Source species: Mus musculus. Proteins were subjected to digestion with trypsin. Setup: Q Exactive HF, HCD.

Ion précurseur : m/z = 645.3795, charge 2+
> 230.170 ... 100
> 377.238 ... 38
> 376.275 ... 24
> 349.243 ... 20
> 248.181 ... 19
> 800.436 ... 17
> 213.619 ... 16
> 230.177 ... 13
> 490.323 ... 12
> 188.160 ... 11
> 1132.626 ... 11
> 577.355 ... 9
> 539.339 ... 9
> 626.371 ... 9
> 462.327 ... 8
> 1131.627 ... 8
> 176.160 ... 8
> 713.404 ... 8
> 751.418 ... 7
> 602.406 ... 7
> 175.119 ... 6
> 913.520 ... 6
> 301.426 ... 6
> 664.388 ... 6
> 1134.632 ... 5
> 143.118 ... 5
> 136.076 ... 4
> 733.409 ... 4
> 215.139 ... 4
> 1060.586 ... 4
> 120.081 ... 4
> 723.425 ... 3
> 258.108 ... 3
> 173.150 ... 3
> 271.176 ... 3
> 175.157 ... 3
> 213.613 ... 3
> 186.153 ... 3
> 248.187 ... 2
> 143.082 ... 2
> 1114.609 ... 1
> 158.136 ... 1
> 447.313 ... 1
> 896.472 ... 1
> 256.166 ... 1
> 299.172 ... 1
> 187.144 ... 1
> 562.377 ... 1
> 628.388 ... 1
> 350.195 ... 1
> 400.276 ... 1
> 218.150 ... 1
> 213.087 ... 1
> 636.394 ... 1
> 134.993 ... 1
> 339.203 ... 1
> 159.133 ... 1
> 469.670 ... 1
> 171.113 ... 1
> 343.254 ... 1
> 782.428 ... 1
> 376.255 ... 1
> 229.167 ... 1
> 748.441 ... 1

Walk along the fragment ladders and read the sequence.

Neutral mass 1288.744 Da (precursor m/z 645.3795, 2+).

From the C-terminus, the y series, with water plus one proton (19.018) as its origin:
y1 376.275: +357.257 = K(+229.16)
y2 539.339: +163.064 = Y
y3 626.371: +87.032 = S
y4 713.404: +87.033 = S
y5 800.436: +87.032 = S
y6 913.520: +113.084 = L/I
Subtract the last y ion from the whole peptide (MH+): 376.23 = F with the terminal +229.16

b series from the N-terminal end, starting value H+ (1.007):
b1 377.238: +376.231 = F with the terminal +229.16
b2 490.323: +113.085 = L/I
b3 577.355: +87.032 = S
b4 664.388: +87.033 = S
b5 751.418: +87.030 = S
Spacing between the final b ion and MH+ minus water: 520.32 = possibly K(+229.16) + Y (order not shown)

Sequence matched: (tmt)-FISSSYK(tmt) (theoretical mass 1288.743 Da). Caveat: nothing in these steps tells L from I.

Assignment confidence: confident, 99%
Fragment matches: 376.28 y1+; 539.34 y2+; 626.37 y3+; 713.40 y4+; 800.44 y5+; 913.52 y6+; 377.24 b1+; 490.32 b2+; 577.36 b3+; 664.39 b4+; 751.42 b5+; 782.43 y5-H2O+; 733.41 b5-H2O+; 896.47 b6-H2O+; 349.24 a1+; 462.33 a2+; 636.39 a4+; 723.43 a5+; 120.08 imm. F; 136.08 imm. Y; 230.17 intact tag